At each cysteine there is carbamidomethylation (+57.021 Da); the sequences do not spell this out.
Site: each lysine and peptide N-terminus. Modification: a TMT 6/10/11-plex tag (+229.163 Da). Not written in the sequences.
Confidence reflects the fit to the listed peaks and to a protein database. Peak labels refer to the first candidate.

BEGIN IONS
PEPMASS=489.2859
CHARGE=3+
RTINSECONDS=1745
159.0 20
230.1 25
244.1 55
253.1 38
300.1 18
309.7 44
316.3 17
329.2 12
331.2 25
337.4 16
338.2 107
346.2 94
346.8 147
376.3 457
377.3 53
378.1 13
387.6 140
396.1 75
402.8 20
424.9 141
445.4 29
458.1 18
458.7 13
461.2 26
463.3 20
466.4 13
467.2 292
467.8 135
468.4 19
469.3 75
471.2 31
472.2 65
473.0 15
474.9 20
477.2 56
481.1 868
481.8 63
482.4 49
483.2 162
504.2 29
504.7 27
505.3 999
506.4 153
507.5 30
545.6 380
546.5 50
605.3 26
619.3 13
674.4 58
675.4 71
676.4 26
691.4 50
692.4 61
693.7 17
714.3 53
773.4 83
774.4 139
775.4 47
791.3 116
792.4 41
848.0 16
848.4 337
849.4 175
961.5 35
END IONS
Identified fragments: 253.1 is y2++ | 309.7 is y3++ | 338.2 is y4++ | 376.3 is y1 | 396.1 is b5++ | 402.8 is y5++ | 424.9 is b6++ | 481.1 is y7++ or b7++ | 483.2 is p-H2O+++ | 505.3 is y2 | 506.4 is y2 13C | 545.6 is y8++ or b8++ | 605.3 is b3 | 675.4 is y4 | 676.4 is y4 13C | 773.4 is b5-H2O | 791.3 is b5 | 792.4 is b5 13C | 848.4 is b6 | 849.4 is b6 13C | 961.5 is b7
Plausible peptides:
- FEVGEGIEK	very strong, 99%
PTMs: only the fixed ones; Precursor mass error: +8.8 ppm; Explained intensity: 67%; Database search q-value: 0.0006; Protein match: Elongation factor Ts (tsf, P0A6P3); Location: 259-267; Species: Escherichia coli; Neutral mass: 1464.836 Da; Order taken from the database: F1-V3

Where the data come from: Taxonomy: Escherichia coli. Protease used: trypsin. Setup: Orbitrap Fusion, CID. Low-resolution MS/MS; allow 0.5 m/z on fragment masses.